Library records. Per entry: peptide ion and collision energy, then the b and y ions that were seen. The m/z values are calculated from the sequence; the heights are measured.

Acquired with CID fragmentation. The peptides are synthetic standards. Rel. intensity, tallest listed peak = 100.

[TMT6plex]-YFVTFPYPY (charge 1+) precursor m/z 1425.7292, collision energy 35
1244.655;4.0 (b8)
1147.603;77.0 (b7)
1033.503;2.0 (y8)
984.539;7.0 (b6)
887.486;100.0 (b5)
886.435;3.0 (y7)
740.418;44.0 (b4)
686.318;3.0 (y5)
639.370;31.0 (b3)
540.302;19.0 (b2)
539.250;3.0 (y4)

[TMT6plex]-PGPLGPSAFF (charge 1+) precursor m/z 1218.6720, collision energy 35
1053.593;100.0 (b9)
906.525;81.0 (b8)
892.456;2.0 (y9)
835.435;35.0 (y8)
748.456;3.0 (b6)
651.403;42.0 (b5)
625.298;2.0 (y6)
594.381;32.0 (b4)
568.277;2.0 (y5)
481.297;2.0 (b3)
384.192;6.0 (y3)

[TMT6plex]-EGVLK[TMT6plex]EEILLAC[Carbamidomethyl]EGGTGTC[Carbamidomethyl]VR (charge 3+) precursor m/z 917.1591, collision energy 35
1764.825;1.0 (y16)
1654.019;1.0 (b11)
1635.783;2.0 (y15)
1582.982;2.0 (b10)
1506.740;5.0 (y14)
1469.898;3.0 (b9)
1393.656;9.0 (y13)
1356.814;3.0 (b8)
1288.179;13.0 (b20^2)
1280.572;25.0 (y12)
1243.730;5.0 (b7)
1238.645;4.0 (b19^2)
1167.488;36.0 (y11)
1158.630;4.0 (b18^2)
1118.087;6.0 (y18^2)
1114.687;1.0 (b6)
1096.451;35.0 (y10)
1079.595;10.0 (b16^2)
1061.545;2.0 (y17^2)
1029.071;6.0 (b15^2)
1000.561;11.0 (b14^2)
985.645;1.0 (b5)
972.050;27.0 (b13^2)
936.420;14.0 (y9)
907.529;9.0 (b12^2)
882.916;1.0 (y16^2)
827.513;62.0 (b11^2)
818.395;4.0 (y15^2)
807.378;35.0 (y8)
791.995;43.0 (b10^2)
750.356;8.0 (y7)
735.453;100.0 (b9^2)
693.335;4.0 (y6)
678.911;57.0 (b8^2)
628.387;7.0 (b4)
622.369;58.0 (b7^2)
592.287;9.0 (y5)
557.847;16.0 (b6^2)
548.729;1.0 (y10^2)
535.266;2.0 (y4)
515.303;5.0 (b3)
493.326;6.0 (b5^2)
434.218;3.0 (y3)
416.234;2.0 (b2)
359.213;3.0 (b1)

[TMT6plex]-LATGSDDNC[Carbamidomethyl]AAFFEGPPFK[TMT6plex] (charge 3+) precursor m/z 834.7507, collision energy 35
1785.795;3.6 (b15)
1452.663;2.4 (b12)
1339.725;100.0 (y10)
1305.594;4.8 (b11)
1234.557;1.2 (b10)
1163.520;1.2 (b9)
1080.499;2.4 (y18^2)
1050.582;3.6 (y7)
1044.980;6.0 (y17^2)
994.456;2.4 (y16^2)
903.514;6.0 (y6)
864.916;4.8 (y13^2)
807.403;1.2 (y12^2)
774.419;13.3 (b6)
750.381;4.8 (y11^2)
717.450;19.3 (y4)
670.366;95.2 (y10^2)
620.397;6.0 (y3)
599.329;1.2 (y8^2)
572.361;3.6 (b4)
525.795;1.2 (y7^2)
523.344;1.2 (y2)
414.291;1.2 (b2)
376.276;2.4 (y1)
359.228;12.0 (y4^2)
343.254;2.4 (b1)
310.702;1.2 (y3^2)

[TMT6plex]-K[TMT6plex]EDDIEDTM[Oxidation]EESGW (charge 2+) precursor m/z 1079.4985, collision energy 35
1809.846;2.0 (b11)
1680.804;3.0 (b10)
1571.569;1.0 (y13)
1551.761;5.0 (b9)
1404.726;13.0 (b8)
1327.500;5.0 (y11)
1303.678;97.0 (b7)
1212.473;11.0 (y10)
1188.651;37.0 (b6)
1099.388;3.0 (y9)
1059.609;20.0 (b5)
977.454;39.0 (b13^2)
970.346;5.0 (y8)
948.943;55.0 (b12^2)
946.525;94.0 (b4)
905.427;100.0 (b11^2)
855.319;14.0 (y7)
840.906;47.0 (b10^2)
831.498;98.0 (b3)
776.384;15.0 (b9^2)
754.271;6.0 (y6)
716.471;11.0 (b2)
702.867;19.0 (b8^2)
652.343;78.0 (b7^2)
607.236;4.0 (y5)
587.428;9.0 (b1)
478.193;1.0 (y4)
349.151;1.0 (y3)

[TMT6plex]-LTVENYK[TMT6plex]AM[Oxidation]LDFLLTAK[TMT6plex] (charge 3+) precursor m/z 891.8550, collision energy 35
1166.155;37.5 (y16^2)
1149.708;12.5 (y8)
1114.126;25.0 (b15^2)
1066.097;12.5 (y14^2)
1063.602;62.5 (b14^2)
1036.624;25.0 (y7)
1007.060;75.0 (b13^2)
1001.576;25.0 (y13^2)
950.518;37.5 (b12^2)
921.597;87.5 (y6)
876.984;100.0 (b11^2)
819.470;25.0 (b10^2)
774.529;25.0 (y5)
762.928;25.0 (b9^2)
689.411;25.0 (b8^2)
661.445;50.0 (y4)
653.892;25.0 (b7^2)
548.361;50.0 (y3)
447.313;25.0 (y2)
376.276;25.0 (y1)
343.254;12.5 (b1)

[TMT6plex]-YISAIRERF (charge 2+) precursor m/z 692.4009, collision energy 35
1062.615;10.0 (b7)
991.568;2.0 (y8)
933.572;4.0 (b6)
878.484;3.0 (y7)
791.452;1.0 (y6)
777.471;4.0 (b5)
664.387;4.0 (b4)
609.861;100.0 (b8^2)
607.331;2.0 (y4)
593.350;3.0 (b3)
531.811;8.0 (b7^2)
506.318;6.0 (b2)
467.290;4.0 (b6^2)
451.230;2.0 (y3)
439.746;1.0 (y7^2)
393.234;20.0 (b1)
322.187;6.0 (y2)

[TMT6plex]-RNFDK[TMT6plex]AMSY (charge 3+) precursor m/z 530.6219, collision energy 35
1090.544;2.0 (y7)
943.476;2.0 (y6)
828.449;25.0 (y5)
762.410;10.0 (b4)
704.892;5.0 (b8^2)
661.376;22.0 (b7^2)
647.383;12.0 (b3)
602.797;1.0 (y8^2)
595.856;16.0 (b6^2)
560.337;10.0 (b5^2)
545.776;2.0 (y7^2)
500.314;3.0 (b2)
472.241;3.0 (y6^2)
400.154;2.0 (y3)
386.271;2.0 (b1)
381.708;100.0 (b4^2)
324.195;3.0 (b3^2)
269.113;14.0 (y2)
250.661;11.0 (b2^2)
193.639;3.0 (b1^2)
182.081;9.0 (y1)